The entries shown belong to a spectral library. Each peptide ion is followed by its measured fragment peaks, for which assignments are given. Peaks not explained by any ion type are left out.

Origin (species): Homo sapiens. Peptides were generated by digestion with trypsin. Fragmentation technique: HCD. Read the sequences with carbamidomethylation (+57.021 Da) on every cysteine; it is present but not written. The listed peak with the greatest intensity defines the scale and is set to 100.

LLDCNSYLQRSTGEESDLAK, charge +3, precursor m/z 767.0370
102.056[2.1%] "imm E"
129.103[14.9%] "y1-18"
130.087[10.2%] "y1-17"
133.043[7.6%] "imm C(cam)"
136.076[27.4%] "imm Y"
147.113[17.7%] "y1"
199.181[78.9%] "a2"
201.123[6.9%] "y2-17"
218.150[9.4%] "y2"
227.176[24.3%] "b2"
229.120[5.7%] "LD internal"
248.070[2.2%] "DC-28 internal"
276.065[3.8%] "DC internal"
331.234[8.2%] "y3"
342.202[8.1%] "b3"
533.297[2.8%] "y5"
596.792[8.9%] "y11^2"
660.823[8.8%] "y12^2"
662.337[3.1%] "y6"
717.368[13.7%] "y13^2"
798.897[10.3%] "y14^2"
799.400[15.3%] "y14^2+i"
842.417[20.9%] "y15^2"
848.396[6.0%] "y8"
899.435[20.3%] "y16^2"
970.931[2.5%] "y17-17^2"
979.452[27.4%] "b8"
1027.948[7.7%] "y18-18^2"
1028.457[13.9%] "y18-17^2"
1036.473[6.6%] "y10"
1036.968[100.0%] "y18^2"
1093.509[20.1%] "y19^2"
ID confidence: 0.99

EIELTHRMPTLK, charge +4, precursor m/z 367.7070
102.056[52.8%] "a1"
104.054[6.5%] "imm M"
110.072[32.1%] "imm H"
129.103[99.3%] "y1-18"
130.087[88.4%] "y1-17"
147.114[80.1%] "y1"
215.140[70.9%] "a2"
225.124[20.1%] "b2-18"
243.135[8.3%] "b2"
260.196[18.2%] "y2"
294.838[25.2%] "y7^3"
328.521[20.3%] "y8^3"
373.226[8.0%] "y6^2"
432.747[6.2%] "y7-18^2"
441.756[72.0%] "y7^2"
458.301[18.1%] "y4"
483.270[6.9%] "y8-18^2"
492.279[100.0%] "y8^2"
548.820[7.7%] "y9^2"
604.337[8.7%] "y10-18^2"
ID confidence: 0.99

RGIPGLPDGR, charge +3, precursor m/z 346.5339
112.087[1.5%] "imm R-17"
157.108[2.7%] "y1-18"
158.092[9.7%] "y1-17"
175.119[25.8%] "y1"
185.092[1.2%] "PD-28 internal"
197.103[2.7%] "b2-17"
213.087[3.3%] "PD internal"
214.130[1.2%] "b2"
215.114[4.9%] "y2-17"
222.614[31.3%] "y4^2"
232.140[84.5%] "y2"
299.219[5.0%] "a3"
327.214[12.0%] "b3"
330.139[6.4%] "y3-17"
396.274[1.5%] "a4"
424.269[1.4%] "b4"
427.193[3.6%] "y4-17"
444.220[47.5%] "y4"
453.293[18.4%] "a5"
481.288[100.0%] "b5"
566.378[29.3%] "a6"
594.373[9.9%] "b6"
ID confidence: 0.99